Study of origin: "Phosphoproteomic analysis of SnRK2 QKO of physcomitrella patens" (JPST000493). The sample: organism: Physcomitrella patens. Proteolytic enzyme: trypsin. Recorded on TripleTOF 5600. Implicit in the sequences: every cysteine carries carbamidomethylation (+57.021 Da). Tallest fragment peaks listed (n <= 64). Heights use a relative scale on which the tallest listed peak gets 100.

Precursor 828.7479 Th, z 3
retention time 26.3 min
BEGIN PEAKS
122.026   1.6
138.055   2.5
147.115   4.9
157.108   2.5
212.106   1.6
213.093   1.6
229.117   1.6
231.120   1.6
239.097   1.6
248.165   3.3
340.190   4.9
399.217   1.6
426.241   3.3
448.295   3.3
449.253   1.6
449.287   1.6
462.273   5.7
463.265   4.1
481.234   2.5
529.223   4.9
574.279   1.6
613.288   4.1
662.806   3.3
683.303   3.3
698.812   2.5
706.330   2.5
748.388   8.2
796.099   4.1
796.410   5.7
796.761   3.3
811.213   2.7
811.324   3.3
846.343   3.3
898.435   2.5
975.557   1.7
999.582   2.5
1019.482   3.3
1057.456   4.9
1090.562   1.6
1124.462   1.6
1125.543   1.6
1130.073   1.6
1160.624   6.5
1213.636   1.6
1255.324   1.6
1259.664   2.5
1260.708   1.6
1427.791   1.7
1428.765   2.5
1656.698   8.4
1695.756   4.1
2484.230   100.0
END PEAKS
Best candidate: RPPRGDS[+79.9663]PNPAVANGELVETVTK [0.90]
PTMs: phosphorylation on S7
Mass error: +2.0 ppm
Intensity explained: 62%
Cleavages seen: 8 of 22
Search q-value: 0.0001
Precursor neutral mass: 2483.222 Da
Order not shown by the fragments: R1-D6, S7-N9, P10-A11, A13-N14, G15-E16, L17-V21
Marked peaks:
147.115,y1
248.165,y2
340.190,b6^2
529.223,b9^2
613.288,b11^2
662.806,b12^2
748.388,b7-98
796.099,precursor-98^3
975.557,y9
1057.456,b9
1160.624,y11
1259.664,y12
1427.791,y14
1695.756,b16
2484.230,precursor